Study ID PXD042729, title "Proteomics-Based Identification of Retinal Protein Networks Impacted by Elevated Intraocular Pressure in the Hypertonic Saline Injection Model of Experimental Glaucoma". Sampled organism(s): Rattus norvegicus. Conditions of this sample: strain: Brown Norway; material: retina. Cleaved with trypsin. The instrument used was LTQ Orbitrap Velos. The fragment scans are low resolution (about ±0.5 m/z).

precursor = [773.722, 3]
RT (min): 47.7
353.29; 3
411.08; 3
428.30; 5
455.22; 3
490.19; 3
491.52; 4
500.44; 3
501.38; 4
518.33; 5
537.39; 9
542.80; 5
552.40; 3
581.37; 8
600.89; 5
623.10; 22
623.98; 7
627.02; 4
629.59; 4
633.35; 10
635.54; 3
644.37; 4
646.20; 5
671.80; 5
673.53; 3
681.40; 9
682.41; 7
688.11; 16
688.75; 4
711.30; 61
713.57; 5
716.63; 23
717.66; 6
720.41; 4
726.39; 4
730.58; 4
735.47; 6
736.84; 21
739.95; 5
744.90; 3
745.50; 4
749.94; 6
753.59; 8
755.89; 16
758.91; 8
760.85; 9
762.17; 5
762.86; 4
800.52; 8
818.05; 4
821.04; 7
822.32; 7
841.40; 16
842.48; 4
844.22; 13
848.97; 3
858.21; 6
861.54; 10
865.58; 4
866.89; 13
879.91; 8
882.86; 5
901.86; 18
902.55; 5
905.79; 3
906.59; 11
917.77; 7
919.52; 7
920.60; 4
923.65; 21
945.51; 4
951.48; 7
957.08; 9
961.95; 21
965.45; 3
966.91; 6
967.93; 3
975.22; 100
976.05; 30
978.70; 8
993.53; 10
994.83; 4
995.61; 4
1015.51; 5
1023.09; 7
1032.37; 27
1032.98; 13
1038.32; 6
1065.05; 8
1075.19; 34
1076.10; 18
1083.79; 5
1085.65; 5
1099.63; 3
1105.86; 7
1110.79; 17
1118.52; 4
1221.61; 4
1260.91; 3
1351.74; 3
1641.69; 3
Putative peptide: VASLFDSNQIC[Carbamidomethyl]DKAFAYLTR
Confidence in the match: confident, 99%
Also possible: -
Elemental formula: C103H159N27O32S | Intensity explained: 37% | Cleavages seen: 9 of 19 | Source protein: RCG25289 (Epm2aip1, A6I3J2) | Precursor neutral mass: 2318.144 Da
Marked peaks: b(5) = 518.33; y(5) or y(10)++ = 623.10; b(6) = 633.35; y(17)+++ = 688.11; y(18)-H2O+++ or y(18)-NH3+++ = 711.30; b(7) = 720.41; y(13)++ = 800.52; y(7) = 841.40; y(7) iso1 = 842.48; y(14)++ = 844.22; b(15)++ = 848.97; y(15)++ = 901.86; y(8)-H2O = 951.48; b(17)-H2O++ = 957.08; y(16)++ = 975.22; y(18)++ = 1075.19; y(19)++ = 1110.79